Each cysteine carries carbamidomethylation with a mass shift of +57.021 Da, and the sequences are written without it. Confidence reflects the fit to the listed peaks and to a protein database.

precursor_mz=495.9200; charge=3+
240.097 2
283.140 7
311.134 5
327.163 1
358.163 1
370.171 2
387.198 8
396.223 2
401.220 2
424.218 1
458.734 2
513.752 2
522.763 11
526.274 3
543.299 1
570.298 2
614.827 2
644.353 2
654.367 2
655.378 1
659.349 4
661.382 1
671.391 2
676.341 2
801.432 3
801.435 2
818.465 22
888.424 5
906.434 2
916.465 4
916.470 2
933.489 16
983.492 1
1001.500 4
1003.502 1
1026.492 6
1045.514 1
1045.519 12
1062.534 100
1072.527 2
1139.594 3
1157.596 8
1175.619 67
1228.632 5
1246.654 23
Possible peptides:
- [Glu->pyro-Glu]-EGAAIEDFKRPDR - 70%
What each peak is:
387.20 → y3
543.30 → y4
671.39 → y5
818.47 → y6
933.49 → y7
1062.53 → y8
1175.62 → y9
1246.65 → y10
659.35 → y11(2+)
240.10 → b3
311.13 → b4
424.22 → b5
370.17 → y3-NH3
526.27 → y4-NH3
654.37 → y5-NH3
801.44 → y6-NH3
401.22 → y6-NH3(2+)
916.47 → y7-NH3
458.73 → y7-NH3(2+)
1045.51 → y8-NH3
522.76 → y8-H2O(2+)
1157.60 → y9-H2O
1228.63 → y10-H2O
614.83 → y10-H2O(2+)
283.14 → a4
396.22 → a5
358.16 → int(IED)

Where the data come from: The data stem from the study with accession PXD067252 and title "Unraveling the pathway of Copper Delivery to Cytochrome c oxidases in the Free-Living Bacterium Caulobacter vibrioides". Organism of origin: Caulobacter vibrioides NA1000. Experimental condition: strain: NA1000; material: whole cells. The proteins were cleaved with trypsin. MS used: timsTOF Pro.